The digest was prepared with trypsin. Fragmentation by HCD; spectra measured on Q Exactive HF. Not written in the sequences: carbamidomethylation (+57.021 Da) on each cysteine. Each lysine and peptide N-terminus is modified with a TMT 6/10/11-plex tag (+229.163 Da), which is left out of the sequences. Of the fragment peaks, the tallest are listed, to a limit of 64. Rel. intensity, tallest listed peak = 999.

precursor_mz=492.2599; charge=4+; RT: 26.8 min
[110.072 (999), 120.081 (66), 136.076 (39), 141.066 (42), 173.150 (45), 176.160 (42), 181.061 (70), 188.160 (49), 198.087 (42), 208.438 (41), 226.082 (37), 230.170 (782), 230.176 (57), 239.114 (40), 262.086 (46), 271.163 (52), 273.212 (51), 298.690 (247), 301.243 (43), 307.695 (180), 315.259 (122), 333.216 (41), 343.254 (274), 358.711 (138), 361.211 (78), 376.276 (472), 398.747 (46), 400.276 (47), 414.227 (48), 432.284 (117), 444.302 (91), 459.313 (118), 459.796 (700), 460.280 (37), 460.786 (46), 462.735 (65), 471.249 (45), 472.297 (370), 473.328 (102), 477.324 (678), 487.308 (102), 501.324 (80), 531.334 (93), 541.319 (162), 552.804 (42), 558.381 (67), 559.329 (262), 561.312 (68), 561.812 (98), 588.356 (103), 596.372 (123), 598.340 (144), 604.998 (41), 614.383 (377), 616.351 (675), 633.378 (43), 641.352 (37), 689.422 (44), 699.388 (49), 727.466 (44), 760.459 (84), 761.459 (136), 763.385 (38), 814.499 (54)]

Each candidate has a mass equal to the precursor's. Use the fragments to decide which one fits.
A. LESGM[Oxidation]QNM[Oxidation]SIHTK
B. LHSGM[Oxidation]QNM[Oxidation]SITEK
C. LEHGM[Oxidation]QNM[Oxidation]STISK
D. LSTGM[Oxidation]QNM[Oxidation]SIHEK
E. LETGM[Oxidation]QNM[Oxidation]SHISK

LESGM[Oxidation]QNM[Oxidation]SIHTK, labeled A. Series b and y, matched ions: 11 for A, 2 for B, 4 for C, 4 for D and 3 for E.

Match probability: 99%
Fragment assignments: 110.07: immonium H; 230.17: whole tag; 239.11: int. HT; 262.09: int. NM[Oxidation]; 298.69: y(3)-H2O²⁺; 307.70: y(3)²⁺; 315.26: a(1); 343.25: b(1); 376.28: y(1); 398.75: y(5)-H2O²⁺; 444.30: a(2); 459.31: y(2)-H2O; 472.30: b(2); 477.32: y(2); 531.33: a(3); 541.32: b(3)-H2O; 559.33: b(3); 588.36: a(4); 596.37: y(3)-H2O; 598.34: b(4)-H2O; 614.38: y(3); 616.35: b(4); 699.39: b(5)-CH4SO; 727.47: y(4); 763.39: b(5); 814.50: y(5)